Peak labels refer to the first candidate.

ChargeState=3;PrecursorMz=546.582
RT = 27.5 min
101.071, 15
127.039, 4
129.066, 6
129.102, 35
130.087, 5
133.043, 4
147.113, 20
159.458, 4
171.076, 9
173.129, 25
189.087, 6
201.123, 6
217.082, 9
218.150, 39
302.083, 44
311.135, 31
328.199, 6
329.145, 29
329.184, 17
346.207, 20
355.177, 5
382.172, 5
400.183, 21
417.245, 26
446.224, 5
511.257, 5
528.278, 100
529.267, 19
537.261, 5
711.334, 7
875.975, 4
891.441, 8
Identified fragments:
- 528.278: y5-H2O
- 218.150: y2
- 129.102: y1-H2O
- 311.135: int. EAQ-H2O
- 329.145: int. EAQ
- 417.245: y4
- 400.183: int. EAQA
- 346.207: y3
- 147.113: y1
- 529.267: y5-NH3
- 329.184: y3-NH3
- 101.071: Q immonium
- 217.082: b2
- 711.334: y12²⁺
- 189.087: a2
- 201.123: y2-NH3
- 328.199: y3-H2O
- 130.087: y1-NH3
Proposed sequence: TDNEM(+15.99)EEVKEAQAK
Match confidence: 90%
Modified residues: oxidation on M5
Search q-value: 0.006
Protein: DNA gyrase subunit B (gyrB, A0A3S6QLJ1)
Residues: 2-15
Protein's organism: Liquorilactobacillus hordei
Residues the ladder does not order: T1-D2, N3-E10

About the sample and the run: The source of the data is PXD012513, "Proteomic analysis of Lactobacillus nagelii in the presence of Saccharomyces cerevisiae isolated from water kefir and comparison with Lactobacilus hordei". The sample: organism: Liquorilactobacillus hordei; strain: TMW 1.1822; material: whole culture cells; treatment: none (single culture); time: 10 hour; medium: water kefir medium. Digest: trypsin. Data were collected with HCD fragmentation on Q Exactive HF.